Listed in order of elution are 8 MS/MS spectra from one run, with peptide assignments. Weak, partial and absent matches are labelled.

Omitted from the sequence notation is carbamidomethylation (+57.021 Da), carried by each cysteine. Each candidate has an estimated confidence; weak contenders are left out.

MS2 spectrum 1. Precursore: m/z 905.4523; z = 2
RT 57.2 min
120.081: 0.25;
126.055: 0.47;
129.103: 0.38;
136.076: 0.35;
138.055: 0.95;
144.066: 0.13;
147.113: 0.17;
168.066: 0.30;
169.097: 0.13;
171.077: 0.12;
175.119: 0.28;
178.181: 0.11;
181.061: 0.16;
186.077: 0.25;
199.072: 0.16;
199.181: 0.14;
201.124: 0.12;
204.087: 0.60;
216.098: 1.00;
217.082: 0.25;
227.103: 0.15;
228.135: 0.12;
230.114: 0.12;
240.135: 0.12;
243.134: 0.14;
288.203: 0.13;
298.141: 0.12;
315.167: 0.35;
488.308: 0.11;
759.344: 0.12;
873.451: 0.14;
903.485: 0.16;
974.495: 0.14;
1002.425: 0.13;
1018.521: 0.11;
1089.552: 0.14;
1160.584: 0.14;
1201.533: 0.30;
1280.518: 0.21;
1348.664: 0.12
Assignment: SQVFSTAADGQTQ[+0.9840]VEIK (55%); else SQVFSTAADGQ[+0.9840]TQVEIK (40%)
Same sequence; the site is what is uncertain.
Peak assignments under the best match: 216.10 [b2], 129.10 [y1-H2O], 315.17 [b3], 120.08 [immonium F], 147.11 [y1], 903.49 [y8], 199.07 [b2-NH3], 1089.55 [y10], 1160.58 [y11], 298.14 [b3-NH3], 1348.66 [y13], 488.31 [y4], 1018.52 [y9]

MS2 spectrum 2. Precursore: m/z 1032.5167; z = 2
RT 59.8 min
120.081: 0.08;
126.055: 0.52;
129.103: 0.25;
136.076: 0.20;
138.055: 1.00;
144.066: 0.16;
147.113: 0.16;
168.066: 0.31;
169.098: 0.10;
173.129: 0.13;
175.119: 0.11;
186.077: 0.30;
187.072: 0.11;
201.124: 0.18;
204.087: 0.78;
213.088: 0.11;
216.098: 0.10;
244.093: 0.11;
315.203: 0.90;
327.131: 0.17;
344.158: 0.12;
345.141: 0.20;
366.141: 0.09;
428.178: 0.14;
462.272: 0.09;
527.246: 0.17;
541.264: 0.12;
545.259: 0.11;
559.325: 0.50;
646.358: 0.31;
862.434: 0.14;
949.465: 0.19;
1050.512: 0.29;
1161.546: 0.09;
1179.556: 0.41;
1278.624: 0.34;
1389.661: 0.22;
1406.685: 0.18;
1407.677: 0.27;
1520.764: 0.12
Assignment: VTGGQ[+0.9840]TIQVETSSESPFPAK (95%)
Calculated mass: 2063.0059 Da; Precursor error: +6.3 ppm; Share of listed intensity explained: 57%; Bond coverage: 13 of 19; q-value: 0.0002; Taxon: Mus musculus
Peak assignments: 315.20 [y3], 559.33 [y5], 1179.56 [y11], 1278.62 [y12], 646.36 [y6], 1050.51 [y10], 1407.68 [y13 13C], 129.10 [y1-H2O], 1389.66 [y13-NH3], 345.14 [int TGGQ[+0.9840]], 949.47 [y9], 201.12 [b2], 1406.69 [y13], 527.25 [b6-H2O], 147.11 [y1], 862.43 [y8], 173.13 [a2], 244.09 [int GGQ[+0.9840]], 545.26 [b6], 187.07 [int GQ[+0.9840]], 216.10 [int TGG], 169.10 [int PA], 462.27 [y4], 1161.55 [y11-H2O], 120.08 [immonium F]

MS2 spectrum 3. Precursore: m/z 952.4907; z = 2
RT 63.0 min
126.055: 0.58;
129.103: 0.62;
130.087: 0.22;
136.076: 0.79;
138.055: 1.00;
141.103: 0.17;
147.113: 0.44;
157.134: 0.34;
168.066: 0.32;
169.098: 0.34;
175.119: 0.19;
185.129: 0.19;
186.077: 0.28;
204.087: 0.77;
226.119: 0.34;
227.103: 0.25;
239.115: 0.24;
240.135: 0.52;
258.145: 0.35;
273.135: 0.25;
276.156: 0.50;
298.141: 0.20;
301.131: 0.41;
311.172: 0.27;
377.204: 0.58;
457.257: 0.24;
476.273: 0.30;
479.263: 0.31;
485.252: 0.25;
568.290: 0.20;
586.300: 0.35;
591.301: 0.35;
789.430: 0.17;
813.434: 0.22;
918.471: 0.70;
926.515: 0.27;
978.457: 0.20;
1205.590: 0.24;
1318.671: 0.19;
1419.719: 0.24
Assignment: AIYHTLNLCNIDVTQ[+0.9840]K (99%)
Calculated mass: 1902.9509 Da; Precursor error: +8.3 ppm; Share of listed intensity explained: 55%; Bond coverage: 11 of 15; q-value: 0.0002
Peak assignments: 136.08 [immonium Y], 129.10 [y1-H2O], 377.20 [y3], 276.16 [y2], 147.11 [y1], 301.13 [int YH], 258.15 [y2-H2O], 586.30 [b5], 591.30 [y5], 157.13 [a2], 476.27 [y4], 926.52 [b8], 273.14 [int YH-CO], 485.25 [b4], 457.26 [a4], 1419.72 [y12], 239.12 [int HT], 1205.59 [y10], 130.09 [y1-NH3], 813.43 [b7], 978.46 [y8], 568.29 [b5-H2O], 1318.67 [y11], 185.13 [b2]

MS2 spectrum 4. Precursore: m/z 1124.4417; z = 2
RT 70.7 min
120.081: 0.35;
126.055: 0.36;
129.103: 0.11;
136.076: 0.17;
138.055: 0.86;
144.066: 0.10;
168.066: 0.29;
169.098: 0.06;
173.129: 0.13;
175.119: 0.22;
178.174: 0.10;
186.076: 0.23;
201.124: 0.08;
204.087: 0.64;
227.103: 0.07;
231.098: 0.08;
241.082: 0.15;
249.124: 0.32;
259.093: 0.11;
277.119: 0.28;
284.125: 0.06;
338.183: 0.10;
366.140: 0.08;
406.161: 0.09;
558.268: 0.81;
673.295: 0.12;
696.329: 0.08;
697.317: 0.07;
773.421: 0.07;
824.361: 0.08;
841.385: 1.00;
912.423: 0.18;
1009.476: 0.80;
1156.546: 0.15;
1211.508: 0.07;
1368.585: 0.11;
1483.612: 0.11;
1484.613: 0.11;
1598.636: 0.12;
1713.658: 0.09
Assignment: FEEEDDDD[-18.0106]DFPAPADGYYR (40%); else FEEEDDDDD[-18.0106]FPAPADGYYR (40%); else other (20%)
Same sequence; the site is what is uncertain.
Peak assignments under the best match: 841.39 [y7], 558.27 [y4], 1009.48 [y9], 120.08 [immonium F], 249.12 [a2], 277.12 [b2], 175.12 [y1], 912.42 [y8], 136.08 [immonium Y], 1156.55 [y10], 241.08 [int EE-H2O], 1598.64 [y14], 673.30 [y5], 259.09 [int EE], 1484.61 [y13 13C], 1368.59 [y12], 1483.61 [y13], 338.18 [y2], 1713.66 [y15], 406.16 [b3], 824.36 [y7-NH3], 231.10 [int EE-CO], 169.10 [int PA], 284.13 [int PAD]

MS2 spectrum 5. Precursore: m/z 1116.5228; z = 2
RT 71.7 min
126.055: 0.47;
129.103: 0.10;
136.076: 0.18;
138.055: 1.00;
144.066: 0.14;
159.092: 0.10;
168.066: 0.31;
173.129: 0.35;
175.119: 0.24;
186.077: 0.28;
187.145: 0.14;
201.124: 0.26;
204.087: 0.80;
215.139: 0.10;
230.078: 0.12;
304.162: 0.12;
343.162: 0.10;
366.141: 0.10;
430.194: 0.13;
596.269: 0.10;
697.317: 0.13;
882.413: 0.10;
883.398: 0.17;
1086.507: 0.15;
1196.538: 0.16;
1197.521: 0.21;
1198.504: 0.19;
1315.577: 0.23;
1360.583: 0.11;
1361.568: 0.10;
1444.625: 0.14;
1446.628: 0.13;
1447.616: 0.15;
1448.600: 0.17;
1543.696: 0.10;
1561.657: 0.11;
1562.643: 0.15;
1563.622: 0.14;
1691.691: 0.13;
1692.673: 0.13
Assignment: TISASTQVQ[+0.9840]GGDFNLYENMR (90%)
Calculated mass: 2231.0165 Da; Precursor error: +6.5 ppm; Share of listed intensity explained: 16%; Bond coverage: 6 of 19; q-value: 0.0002
Peak assignments: 175.12 [y1], 1315.58 [y11], 136.08 [immonium Y], 1086.51 [y8], 1444.63 [y12], 187.15 [a2], 215.14 [b2], 1543.70 [y13]

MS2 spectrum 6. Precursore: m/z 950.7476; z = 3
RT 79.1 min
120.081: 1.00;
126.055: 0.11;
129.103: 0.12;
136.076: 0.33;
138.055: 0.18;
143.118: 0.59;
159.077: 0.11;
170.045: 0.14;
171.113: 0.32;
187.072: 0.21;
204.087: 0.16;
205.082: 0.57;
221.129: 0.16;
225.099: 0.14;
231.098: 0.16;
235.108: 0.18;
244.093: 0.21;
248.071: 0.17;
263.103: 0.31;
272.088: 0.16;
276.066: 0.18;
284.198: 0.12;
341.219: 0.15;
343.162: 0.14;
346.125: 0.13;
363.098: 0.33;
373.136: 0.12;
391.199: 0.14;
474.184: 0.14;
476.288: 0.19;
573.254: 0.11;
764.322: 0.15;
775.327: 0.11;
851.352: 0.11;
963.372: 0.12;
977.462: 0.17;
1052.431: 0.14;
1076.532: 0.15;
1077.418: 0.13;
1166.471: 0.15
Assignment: GILGYTEDQVVSCDFNSNSHSSTFDA (90%)
Calculated mass: 2849.2086 Da; Precursor error: +4.3 ppm; Share of listed intensity explained: 77%; Bond coverage: 10 of 25; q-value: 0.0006; Peptide ends: one end was not made by the enzyme
Peak assignments: 120.08 [immonium F], 143.12 [a2], 205.08 [y2], 136.08 [immonium Y], 363.10 [int SCD], 171.11 [b2], 263.10 [int DF], 187.07 [y2-H2O], 244.09 [int DQ], 276.07 [int CD], 235.11 [int DF-CO], 977.46 [b9], 248.07 [int SC], 231.10 [int TE], 1076.53 [b10], 341.22 [b4], 764.32 [y7], 1166.47 [y11], 225.10 [int SH], 474.18 [int TEDQ], 1052.43 [y10], 343.16 [int DQV], 346.13 [int TED], 284.20 [b3], 373.14 [int EDQ], 851.35 [y8]

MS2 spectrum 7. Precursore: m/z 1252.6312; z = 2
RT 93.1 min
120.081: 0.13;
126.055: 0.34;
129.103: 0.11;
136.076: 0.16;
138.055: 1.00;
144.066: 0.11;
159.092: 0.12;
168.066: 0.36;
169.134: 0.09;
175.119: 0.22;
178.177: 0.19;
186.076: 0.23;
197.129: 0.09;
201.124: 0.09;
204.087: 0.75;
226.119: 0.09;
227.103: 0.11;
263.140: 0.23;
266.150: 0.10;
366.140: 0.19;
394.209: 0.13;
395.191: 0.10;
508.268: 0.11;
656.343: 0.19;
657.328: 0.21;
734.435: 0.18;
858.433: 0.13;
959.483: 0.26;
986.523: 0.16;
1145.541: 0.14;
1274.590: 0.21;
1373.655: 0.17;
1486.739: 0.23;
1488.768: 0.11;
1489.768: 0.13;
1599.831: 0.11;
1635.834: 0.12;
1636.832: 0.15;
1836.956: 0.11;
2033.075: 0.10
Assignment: IGQ[+0.9840]ESLEFILVQ[+0.9840]ADTPSSPSIDR (60%); else IGQESLEFILVQ[+0.9840]ADTPSSPSIDR picked at isotope +1 (20%); else other (20%)
The 1 Da shift has two readings: isotope or deamidation.
Peak assignments under the best match: 959.48 [y9], 1486.74 [y14], 175.12 [y1], 657.33 [y6-NH3], 1274.59 [y12], 656.34 [y6-H2O], 1373.66 [y13], 1145.54 [y11], 120.08 [immonium F], 858.43 [y8], 1599.83 [y15]

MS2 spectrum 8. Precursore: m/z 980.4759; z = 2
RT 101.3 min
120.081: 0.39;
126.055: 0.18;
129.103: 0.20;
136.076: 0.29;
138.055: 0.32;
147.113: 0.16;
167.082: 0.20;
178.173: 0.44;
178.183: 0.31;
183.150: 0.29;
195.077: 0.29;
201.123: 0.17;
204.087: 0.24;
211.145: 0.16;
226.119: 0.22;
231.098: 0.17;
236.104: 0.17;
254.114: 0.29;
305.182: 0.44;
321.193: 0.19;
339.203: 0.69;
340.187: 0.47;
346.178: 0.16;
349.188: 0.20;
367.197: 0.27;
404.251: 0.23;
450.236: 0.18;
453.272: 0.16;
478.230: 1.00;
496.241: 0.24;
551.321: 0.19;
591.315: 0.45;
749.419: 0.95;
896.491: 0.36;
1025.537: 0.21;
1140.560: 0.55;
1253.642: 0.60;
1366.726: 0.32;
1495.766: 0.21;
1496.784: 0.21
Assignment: SS[+79.9663]PIEIIDEFPTFVSAK (80%); else S[+79.9663]SPIEIIDEFPTFVSAK (15%)
Same sequence; the site is what is uncertain.
Taxon: Mus musculus
Peak assignments under the best match: 749.42 [y7], 1253.64 [y11], 1140.56 [y10], 340.19 [int PIE], 305.18 [y3], 120.08 [immonium F], 896.49 [y8], 1366.73 [y12], 183.15 [int PI-CO], 254.11 [b3-H3PO4], 367.20 [b4-H3PO4], 496.24 [b5-H3PO4], 404.25 [y4], 1025.54 [y9], 1495.77 [y13], 129.10 [y1-H2O], 551.32 [y5], 201.12 [y2-NH3], 147.11 [y1], 211.15 [int PI], 346.18 [int FPT], 453.27 [int PIEI]

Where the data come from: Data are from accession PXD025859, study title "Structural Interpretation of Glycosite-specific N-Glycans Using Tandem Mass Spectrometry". Sample details: organism: Mus musculus; material: brain; treatment: sialidase. The peptides result from digestion with trypsin. MS instrument: Orbitrap Fusion Lumos | fragmentation: HCD.